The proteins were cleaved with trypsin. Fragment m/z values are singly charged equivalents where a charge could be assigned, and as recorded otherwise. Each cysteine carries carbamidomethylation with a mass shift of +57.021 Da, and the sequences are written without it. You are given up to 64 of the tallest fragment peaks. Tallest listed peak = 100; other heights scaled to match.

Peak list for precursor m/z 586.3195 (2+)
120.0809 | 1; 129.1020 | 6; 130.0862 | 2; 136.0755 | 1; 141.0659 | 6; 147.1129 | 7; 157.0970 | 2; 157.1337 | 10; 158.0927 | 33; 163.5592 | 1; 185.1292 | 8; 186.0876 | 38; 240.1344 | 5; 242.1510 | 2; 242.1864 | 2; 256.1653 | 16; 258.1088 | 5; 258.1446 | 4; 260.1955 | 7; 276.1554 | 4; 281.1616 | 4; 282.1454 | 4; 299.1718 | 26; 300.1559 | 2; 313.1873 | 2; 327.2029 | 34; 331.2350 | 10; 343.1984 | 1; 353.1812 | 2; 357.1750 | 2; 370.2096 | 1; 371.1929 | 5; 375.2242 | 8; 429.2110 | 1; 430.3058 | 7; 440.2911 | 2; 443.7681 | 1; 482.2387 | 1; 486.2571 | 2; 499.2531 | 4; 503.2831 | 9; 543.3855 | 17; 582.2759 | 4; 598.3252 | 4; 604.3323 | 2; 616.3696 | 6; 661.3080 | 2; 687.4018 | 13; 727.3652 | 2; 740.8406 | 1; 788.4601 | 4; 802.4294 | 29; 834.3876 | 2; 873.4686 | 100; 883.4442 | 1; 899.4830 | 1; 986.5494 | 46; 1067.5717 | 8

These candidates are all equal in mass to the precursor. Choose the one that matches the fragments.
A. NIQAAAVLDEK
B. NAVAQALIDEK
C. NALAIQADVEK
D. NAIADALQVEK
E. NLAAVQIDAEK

Option: D; peptide: NAIADALQVEK. In terms of matched b and y ions, the counts are 2 for A, 4 for B, 9 for C, 12 for D and 6 for E.

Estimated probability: 99%
Marked peaks: y8 (873.4686) | y9 (986.5494) | b2 (186.0876) | a2 (158.0927) | y7 (802.4294) | b3 (299.1718) | AIA internal (256.1653) | y6 (687.4018) | AI-CO internal (157.1337) | y4 (503.2831) | y3 (375.2242) | AI internal (185.1292) | y1 (147.1129) | y5 (616.3696) | y1-H2O (129.1020) | ADA internal (258.1088) | AIAD internal (371.1929) | b3-NH3 (282.1454) | b3-H2O (281.1616) | y2 (276.1554) | y2-H2O (258.1446) | ALQ internal (313.1873) | IAD internal (300.1559) | QVE internal (357.1750) | y4-NH3 (486.2571) | b4-NH3 (353.1812) | y1-NH3 (130.0862) | LQ internal (242.1510) | b4 (370.2096)